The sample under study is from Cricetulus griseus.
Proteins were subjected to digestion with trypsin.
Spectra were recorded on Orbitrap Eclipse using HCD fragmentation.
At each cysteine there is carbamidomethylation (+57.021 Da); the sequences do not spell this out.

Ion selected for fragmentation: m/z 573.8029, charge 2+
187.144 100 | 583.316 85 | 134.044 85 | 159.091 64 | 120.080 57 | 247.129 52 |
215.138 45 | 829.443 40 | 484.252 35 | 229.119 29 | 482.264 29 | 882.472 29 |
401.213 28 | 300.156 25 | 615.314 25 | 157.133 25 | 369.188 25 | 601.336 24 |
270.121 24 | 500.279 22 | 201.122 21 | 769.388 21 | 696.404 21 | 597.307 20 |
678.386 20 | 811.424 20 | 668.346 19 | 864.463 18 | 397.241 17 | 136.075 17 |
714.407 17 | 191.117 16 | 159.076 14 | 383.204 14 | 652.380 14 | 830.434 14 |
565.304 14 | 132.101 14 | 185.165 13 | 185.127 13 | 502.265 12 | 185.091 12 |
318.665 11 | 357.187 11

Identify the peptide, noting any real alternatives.
#1 TLWTVLDAID [99%]

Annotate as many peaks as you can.
y1+ (134.04), AI-CO internal (157.13), W immonium (159.09), AI internal (185.13), a2+ (187.14), TV internal (201.12), b2+ (215.14), y2-H2O+ (229.12), y2+ (247.13), y3-H2O+ (300.16), b3-H2O+ (383.20), b3+ (401.21), b4-H2O+ (484.25), b4+ (502.27), b5-H2O+ (583.32), b5+ (601.34), b6-H2O+ (696.40), b6+ (714.41), b7-H2O+ (811.42), b7+ (829.44), b8-H2O+ (882.47)